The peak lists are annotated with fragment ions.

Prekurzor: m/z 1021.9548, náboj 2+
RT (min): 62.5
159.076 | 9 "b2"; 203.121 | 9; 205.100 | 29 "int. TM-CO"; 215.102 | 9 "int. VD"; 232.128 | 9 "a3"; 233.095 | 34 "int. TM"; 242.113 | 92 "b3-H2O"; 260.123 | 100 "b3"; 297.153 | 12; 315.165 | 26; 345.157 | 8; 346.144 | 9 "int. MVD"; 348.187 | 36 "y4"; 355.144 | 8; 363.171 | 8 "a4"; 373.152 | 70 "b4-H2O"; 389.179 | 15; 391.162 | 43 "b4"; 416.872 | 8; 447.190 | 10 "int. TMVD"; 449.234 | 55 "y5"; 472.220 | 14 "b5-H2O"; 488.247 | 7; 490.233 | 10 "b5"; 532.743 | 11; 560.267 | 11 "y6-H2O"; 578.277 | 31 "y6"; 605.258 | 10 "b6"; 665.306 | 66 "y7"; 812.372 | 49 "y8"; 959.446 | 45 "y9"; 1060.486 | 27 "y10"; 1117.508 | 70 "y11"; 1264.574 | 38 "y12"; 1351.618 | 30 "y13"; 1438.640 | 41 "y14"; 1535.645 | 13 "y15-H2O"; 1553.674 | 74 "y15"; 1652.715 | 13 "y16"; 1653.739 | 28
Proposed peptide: SATMVDSSFGTFFSETGSGK
Posterior probability: 99%
Close rivals: nothing close
Share of listed intensity explained: 89% | Bond coverage: 15 of 19 | Stretches of unproven order: S1-A2, G17-K20

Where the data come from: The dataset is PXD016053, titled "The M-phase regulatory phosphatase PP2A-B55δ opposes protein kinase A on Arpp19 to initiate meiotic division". The sample was taken from Xenopus laevis. The proteins had been digested by trypsin. The spectra were recorded on Q Exactive Plus.